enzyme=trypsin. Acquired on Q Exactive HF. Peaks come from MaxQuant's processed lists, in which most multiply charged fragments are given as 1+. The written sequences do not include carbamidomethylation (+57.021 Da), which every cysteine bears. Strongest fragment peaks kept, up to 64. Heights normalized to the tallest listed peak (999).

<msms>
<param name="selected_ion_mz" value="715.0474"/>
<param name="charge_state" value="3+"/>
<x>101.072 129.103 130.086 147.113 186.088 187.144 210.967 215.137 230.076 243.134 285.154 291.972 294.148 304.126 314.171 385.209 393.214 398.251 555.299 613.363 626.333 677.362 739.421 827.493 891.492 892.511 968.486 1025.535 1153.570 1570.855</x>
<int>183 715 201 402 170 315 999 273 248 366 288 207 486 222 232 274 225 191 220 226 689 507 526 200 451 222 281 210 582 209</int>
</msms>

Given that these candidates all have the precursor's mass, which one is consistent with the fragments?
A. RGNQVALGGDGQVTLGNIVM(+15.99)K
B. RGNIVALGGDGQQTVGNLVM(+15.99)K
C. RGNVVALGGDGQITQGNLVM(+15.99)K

Best fit: A

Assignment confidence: almost certain
Peak labels:
- y1 +K, 147.11
- y2 +M(+15.99), 294.15
- y3 +V, 393.21
- y6 +GNI, 677.36
- y8 +TL, 891.49
- b5, 555.30
- b6 +A, 626.33
- b7 +L, 739.42
- b10 +GGD, 968.49
- b12 +GQ, 1153.57
- y1-H2O, 129.10
- y1-NH3, 130.09
- y6-CH4SO, 613.36
- y8-CH4SO, 827.49
- GQ internal, 186.09
- TL-CO internal, 187.14
- TL internal, 215.14
- GGD internal, 230.08
- GQV internal, 285.15
- imm(Q), 101.07